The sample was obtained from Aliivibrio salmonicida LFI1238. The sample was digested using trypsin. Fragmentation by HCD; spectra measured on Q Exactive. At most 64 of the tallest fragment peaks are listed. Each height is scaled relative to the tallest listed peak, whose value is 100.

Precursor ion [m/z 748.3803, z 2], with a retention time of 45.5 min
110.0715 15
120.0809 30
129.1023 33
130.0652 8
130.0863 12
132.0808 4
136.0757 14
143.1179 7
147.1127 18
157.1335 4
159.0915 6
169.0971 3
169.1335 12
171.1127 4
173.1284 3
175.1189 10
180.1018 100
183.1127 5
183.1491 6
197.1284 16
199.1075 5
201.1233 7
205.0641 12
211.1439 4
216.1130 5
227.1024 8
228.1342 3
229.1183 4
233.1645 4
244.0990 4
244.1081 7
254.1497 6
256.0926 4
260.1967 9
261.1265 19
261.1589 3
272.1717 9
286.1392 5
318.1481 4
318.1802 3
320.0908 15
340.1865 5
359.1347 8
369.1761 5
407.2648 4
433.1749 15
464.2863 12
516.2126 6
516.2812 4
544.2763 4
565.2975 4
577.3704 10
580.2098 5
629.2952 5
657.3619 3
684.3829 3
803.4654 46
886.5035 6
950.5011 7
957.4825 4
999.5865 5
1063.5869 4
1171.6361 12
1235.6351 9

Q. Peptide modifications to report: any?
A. Yes (oxidation on M2 and oxidation on M6).

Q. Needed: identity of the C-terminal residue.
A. K (lysine).

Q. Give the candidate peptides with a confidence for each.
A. IM[Oxidation]GDLM[Oxidation]PELGFLK (99%)

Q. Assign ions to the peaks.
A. 147.1127 [y1]; 260.1967 [y2]; 407.2648 [y3]; 464.2863 [y4]; 577.3704 [y5]; 803.4654 [y7]; 950.5011 [y8]; 1063.5869 [y9]; 1235.6351 [y11]; 261.1265 [b2]; 318.1481 [b3]; 433.1749 [b4]; 129.1023 [y1-H2O]; 130.0863 [y1-NH3]; 886.5035 [y8-CH4SO]; 999.5865 [y9-CH4SO]; 1171.6361 [y11-CH4SO]; 197.1284 [b2-CH4SO]; 254.1497 [b3-CH4SO]; 369.1761 [b4-CH4SO]; 629.2952 [b6-CH4SO]; 286.1392 [GDL internal]; 318.1802 [LGF internal]; 320.0908 [M[Oxidation]GD internal]; 340.1865 [PEL internal]; 544.2763 [PELGF internal]; 657.3619 [PELGFL internal]; 120.0809 [imm F]

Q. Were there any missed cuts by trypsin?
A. No missed sites.